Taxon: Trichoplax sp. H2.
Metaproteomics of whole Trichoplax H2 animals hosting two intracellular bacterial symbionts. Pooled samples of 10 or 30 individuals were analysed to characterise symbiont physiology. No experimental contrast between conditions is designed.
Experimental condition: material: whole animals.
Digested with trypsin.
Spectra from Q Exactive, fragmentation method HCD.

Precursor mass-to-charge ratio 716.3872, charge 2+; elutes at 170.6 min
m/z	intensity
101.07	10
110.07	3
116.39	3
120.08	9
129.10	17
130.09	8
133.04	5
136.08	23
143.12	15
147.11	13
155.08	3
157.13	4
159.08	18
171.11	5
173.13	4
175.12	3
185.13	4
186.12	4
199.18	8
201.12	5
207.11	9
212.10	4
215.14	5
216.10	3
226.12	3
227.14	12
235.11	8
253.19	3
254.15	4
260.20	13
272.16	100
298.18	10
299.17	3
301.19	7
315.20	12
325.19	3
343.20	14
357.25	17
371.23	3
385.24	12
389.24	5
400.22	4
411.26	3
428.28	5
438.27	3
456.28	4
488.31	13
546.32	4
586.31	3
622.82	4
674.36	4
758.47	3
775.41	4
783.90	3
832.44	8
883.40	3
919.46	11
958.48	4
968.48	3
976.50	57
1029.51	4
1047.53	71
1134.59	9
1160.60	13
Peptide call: TGLIAGSGTGEVELK
Chance of being right: 99%
Modified residues: none
Formula: C61H106N16O23
Precursor mass error: -1.3 ppm
Matched intensity: 67%
Order not fixed by the main ion series: T1-G2, G10-E11
Fragment assignments:
147.11  y1+
260.20  y2+
389.24  y3+
488.31  y4+
674.36  y6+
775.41  y7+
832.44  y8+
919.46  y9+
976.50  y10+
1047.53  y11+
1160.60  y12+
159.08  b2+
272.16  b3+
385.24  b4+
456.28  b5+
129.10  y1-H2O+
130.09  y1-NH3+
371.23  y3-H2O+
958.48  y10-H2O+
1029.51  y11-H2O+
254.15  b3-H2O+
438.27  b5-H2O+
357.25  a4+
428.28  a5+
143.12  internal GL-CO
157.13  internal IA-CO
171.11  internal GL
185.13  internal IA
216.10  internal AGS